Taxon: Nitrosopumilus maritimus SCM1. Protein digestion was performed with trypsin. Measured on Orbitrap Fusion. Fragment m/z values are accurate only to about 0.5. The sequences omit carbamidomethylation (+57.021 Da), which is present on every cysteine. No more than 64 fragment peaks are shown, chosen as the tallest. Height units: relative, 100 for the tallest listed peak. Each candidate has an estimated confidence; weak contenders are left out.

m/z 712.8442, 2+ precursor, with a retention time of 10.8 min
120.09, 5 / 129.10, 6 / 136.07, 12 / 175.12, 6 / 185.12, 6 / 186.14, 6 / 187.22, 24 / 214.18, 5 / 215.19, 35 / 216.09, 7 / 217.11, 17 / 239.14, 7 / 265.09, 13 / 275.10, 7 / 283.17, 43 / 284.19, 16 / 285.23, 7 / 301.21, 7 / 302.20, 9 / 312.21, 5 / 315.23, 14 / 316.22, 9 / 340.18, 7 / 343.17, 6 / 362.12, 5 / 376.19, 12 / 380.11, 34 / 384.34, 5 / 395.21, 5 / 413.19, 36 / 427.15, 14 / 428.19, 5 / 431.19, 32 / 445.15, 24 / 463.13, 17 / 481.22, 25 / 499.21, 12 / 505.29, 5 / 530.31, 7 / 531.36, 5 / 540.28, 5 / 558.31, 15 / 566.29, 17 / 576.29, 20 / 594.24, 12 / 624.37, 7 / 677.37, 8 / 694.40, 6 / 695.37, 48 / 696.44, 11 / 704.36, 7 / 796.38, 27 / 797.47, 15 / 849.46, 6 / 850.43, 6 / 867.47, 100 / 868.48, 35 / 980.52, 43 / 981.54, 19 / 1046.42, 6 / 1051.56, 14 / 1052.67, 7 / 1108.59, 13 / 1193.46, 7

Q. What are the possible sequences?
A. GGDSGAIATANYTAR
Confidence: almost certain, 99%
Competing matches: none close

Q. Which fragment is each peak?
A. 175.12 [y1], 624.37 [y5], 695.37 [y6], 796.38 [y7], 867.47 [y8], 980.52 [y9], 1051.56 [y10], 1108.59 [y11], 445.15 [b6], 558.31 [b7], 677.37 [y6-18], 849.46 [y8-18], 427.15 [b6-18], 540.28 [b7-18], 530.31 [a7], 136.07 [Imm-Y], 696.44 [y6 13C], 797.47 [y7 13C], 868.48 [y8 13C], 981.54 [y9 13C], 1052.67 [y10 13C]

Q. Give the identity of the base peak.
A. m/z: 867.47 | Ion: y8 | Description: the last 8 residues (ATANYTAR), charge 1+